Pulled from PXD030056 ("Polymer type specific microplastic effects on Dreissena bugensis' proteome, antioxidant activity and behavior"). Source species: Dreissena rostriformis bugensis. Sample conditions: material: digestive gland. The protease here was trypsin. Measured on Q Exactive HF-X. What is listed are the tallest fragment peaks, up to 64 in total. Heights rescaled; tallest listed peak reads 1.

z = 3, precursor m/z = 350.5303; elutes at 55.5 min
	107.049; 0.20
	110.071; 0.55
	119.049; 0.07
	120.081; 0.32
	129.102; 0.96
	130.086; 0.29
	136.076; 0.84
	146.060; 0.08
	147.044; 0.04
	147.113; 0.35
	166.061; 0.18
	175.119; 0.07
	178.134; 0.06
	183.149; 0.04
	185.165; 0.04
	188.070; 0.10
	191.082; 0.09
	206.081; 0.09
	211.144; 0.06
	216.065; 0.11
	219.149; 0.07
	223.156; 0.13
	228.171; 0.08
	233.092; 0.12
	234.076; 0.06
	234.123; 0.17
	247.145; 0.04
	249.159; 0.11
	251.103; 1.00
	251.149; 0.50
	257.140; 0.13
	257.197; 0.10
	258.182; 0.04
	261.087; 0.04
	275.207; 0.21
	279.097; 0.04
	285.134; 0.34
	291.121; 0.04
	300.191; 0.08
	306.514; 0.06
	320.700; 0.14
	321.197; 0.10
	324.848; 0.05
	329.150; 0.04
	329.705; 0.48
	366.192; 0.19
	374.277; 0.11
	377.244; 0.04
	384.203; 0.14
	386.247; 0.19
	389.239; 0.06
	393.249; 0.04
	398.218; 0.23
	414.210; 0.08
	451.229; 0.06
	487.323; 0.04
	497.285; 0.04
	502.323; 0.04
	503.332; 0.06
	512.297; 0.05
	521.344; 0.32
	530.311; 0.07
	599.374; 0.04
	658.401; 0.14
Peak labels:
mz,ion
147.113,y1+
275.207,y2+
374.277,y3+
521.344,y4+
658.401,y5+
329.705,y5++
386.247,y6++
279.097,b2+
129.102,y1-H2O+
130.086,y1-NH3+
257.197,y2-H2O+
258.182,y2-NH3+
503.332,y4-H2O+
261.087,b2-H2O+
251.103,a2+
219.149,internal-FV-CO
223.156,internal-LH-CO
228.171,internal-VK
247.145,internal-FV
251.149,internal-LH
257.140,internal-HF-CO
285.134,internal-HF
384.203,internal-HFV
398.218,internal-LHF
414.210,internal-YLH
497.285,internal-LHFV
512.297,internal-HFVK
110.071,Imm-H
120.081,Imm-F
136.076,Imm-Y
Rank 1: DYLHFVKK (confidence 0.99)
Monoisotopic mass: 1048.5706 Da; Error: -1.4 ppm; Matched intensity: 74%; Cleavages seen: 6 of 7; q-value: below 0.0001; Protein match: Small ribosomal subunit protein uS17 (DPMN_011404, A0A9D4S2G2); Neutral mass: 1048.569 Da; Residues the ladder does not order: D1-Y2